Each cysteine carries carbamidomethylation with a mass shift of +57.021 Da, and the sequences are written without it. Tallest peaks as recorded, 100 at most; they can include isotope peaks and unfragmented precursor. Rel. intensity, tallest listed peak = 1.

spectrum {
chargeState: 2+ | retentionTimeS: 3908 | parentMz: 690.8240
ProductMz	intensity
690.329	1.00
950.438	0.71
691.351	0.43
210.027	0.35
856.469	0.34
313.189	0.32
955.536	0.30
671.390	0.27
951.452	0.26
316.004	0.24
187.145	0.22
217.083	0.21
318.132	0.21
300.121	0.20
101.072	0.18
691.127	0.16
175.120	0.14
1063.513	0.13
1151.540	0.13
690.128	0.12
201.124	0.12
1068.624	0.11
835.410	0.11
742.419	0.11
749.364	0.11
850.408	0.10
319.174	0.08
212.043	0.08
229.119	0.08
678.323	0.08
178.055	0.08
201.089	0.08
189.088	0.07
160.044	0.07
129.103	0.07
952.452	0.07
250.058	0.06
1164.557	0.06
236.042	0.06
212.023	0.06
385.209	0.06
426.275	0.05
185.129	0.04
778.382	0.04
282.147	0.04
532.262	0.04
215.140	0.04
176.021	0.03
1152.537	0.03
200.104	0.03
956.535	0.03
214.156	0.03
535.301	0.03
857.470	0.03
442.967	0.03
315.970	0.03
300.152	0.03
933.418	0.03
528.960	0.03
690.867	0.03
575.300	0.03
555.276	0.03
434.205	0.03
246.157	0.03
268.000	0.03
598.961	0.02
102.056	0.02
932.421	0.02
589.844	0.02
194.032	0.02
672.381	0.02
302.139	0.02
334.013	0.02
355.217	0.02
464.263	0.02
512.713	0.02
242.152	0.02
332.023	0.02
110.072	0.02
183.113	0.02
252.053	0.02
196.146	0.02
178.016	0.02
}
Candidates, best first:
* SETIN[Deamidated]GNEAAFAR - 0.99
Theoretical neutral mass: 1379.6317 Da
Precursor error: +1.2 ppm
Observed mass: 1379.633 Da
Order not fixed by the main ion series: S1-E2, N7-E8, A10-F11
Labelled peaks: 175.12 is y1 +R, 246.16 is y2 +A, 464.26 is y4 +AF, 535.30 is y5 +A, 778.38 is y7 +NE, 835.41 is y8 +G, 950.44 is y9 +N[Deamidated], 1063.51 is y10 +I, 532.26 is y10 2+, 1164.56 is y11 +T, 217.08 is b2 +SE, 318.13 is b3 +T, 932.42 is y9-H2O, 933.42 is y9-NH3, 300.12 is b3-H2O, 189.09 is a2, 102.06 is E immonium

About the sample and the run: Protease used: trypsin. Mass spectrometer: Q Exactive.